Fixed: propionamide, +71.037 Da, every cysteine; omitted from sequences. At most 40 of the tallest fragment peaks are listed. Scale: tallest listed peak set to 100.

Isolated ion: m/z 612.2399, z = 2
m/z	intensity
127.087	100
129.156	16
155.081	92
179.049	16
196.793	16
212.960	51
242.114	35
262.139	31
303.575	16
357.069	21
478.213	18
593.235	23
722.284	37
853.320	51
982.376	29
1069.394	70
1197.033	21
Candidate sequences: {"GPSEMEDSEDK": "99%"}
Elemental formula: C47H74N12O24S
Monoisotopic mass: 1222.4660 Da
Precursor mass error: -0.6 ppm
Protein's organism: Bos taurus
Residues the ladder does not order: G1-P2, S8-E9, D10-K11
Marked peaks:
- 127.087: a2
- 155.081: b2
- 242.114: b3
- 262.139: y2
- 478.213: y4
- 593.235: y5
- 722.284: y6
- 853.320: y7
- 982.376: y8
- 1069.394: y9

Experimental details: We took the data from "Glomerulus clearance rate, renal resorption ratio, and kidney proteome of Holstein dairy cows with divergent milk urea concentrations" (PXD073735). The material is from Bos taurus. Sample conditions: strain: German Holstein; material: kidney cortex and medulla; medium: total mixed ration, 15% crude protein. The protein sample was treated with trypsin for digestion. Source instrument: Q Exactive HF.